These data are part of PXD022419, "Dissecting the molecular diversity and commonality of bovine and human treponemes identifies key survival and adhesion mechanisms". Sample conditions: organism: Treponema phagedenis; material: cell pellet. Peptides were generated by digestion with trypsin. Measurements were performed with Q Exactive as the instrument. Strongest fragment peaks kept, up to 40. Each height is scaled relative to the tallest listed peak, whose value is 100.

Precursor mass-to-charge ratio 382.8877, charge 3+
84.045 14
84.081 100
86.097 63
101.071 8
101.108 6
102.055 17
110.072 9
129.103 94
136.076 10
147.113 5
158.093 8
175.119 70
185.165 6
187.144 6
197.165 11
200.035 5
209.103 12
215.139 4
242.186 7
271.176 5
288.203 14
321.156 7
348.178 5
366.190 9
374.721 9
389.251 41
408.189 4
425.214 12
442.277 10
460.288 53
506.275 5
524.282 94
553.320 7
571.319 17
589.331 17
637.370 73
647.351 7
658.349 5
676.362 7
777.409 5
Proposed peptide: LKQTSEATIR, 98%
Molecular formula: C48H87N15O17
Mass error: +0.7 ppm
Matched intensity: 54%
Bonds covered: 8 of 9
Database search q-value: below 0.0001
Neutral mass: 1145.641 Da
Order not shown by the fragments: L1-K2
Peaks accounted for:
* 175.119 = y1
* 288.203 = y2
* 389.251 = y3
* 460.288 = y4
* 589.331 = y5
* 676.362 = y6
* 777.409 = y7
* 242.186 = b2
* 158.093 = y1-NH3
* 271.176 = y2-NH3
* 442.277 = y4-H2O
* 571.319 = y5-H2O
* 658.349 = y6-H2O
* 84.045 = E-H2O immonium
* 84.081 = K-NH3 immonium
* 86.097 = L/I immonium
* 101.071 = Q immonium
* 101.108 = K immonium
* 102.055 = E immonium